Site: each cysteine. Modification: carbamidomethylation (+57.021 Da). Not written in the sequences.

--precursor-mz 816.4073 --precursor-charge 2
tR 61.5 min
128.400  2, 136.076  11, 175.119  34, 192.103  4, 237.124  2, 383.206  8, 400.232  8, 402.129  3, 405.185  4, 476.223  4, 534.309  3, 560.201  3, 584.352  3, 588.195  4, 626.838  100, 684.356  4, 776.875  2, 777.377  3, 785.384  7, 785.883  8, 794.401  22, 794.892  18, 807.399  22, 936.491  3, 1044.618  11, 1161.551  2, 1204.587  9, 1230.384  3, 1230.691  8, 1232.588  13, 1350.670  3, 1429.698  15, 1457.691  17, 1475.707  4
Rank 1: YTDGELAYILAPQR + a sodium ion in place of a proton (+21.982 Da) (site open) 0.90
Organism: Brucella abortus
Neutral mass: 1630.800 Da
Fragment annotation: y1 175.119 | precursor-H2O++ 807.399 | b13 1457.691 | a13 1429.698 | b11 1232.588 | y9 1044.618 | imm(Y) 136.076 | a11 1204.587 | y11 1230.691 | y3-NH3 383.206 | y3 400.232 | y12++ 684.356 | b5 588.195 | b3 402.129 | y12-NH3 1350.670 | a5 560.201 | y5 584.352 | b10 1161.551 | a2 237.124

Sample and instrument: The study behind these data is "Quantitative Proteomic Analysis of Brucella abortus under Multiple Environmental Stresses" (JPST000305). This one is from Brucella abortus. Sample details: strain: 104-M; material: cells. Enzymatic digestion was performed using trypsin. The peptides were measured on Q Exactive.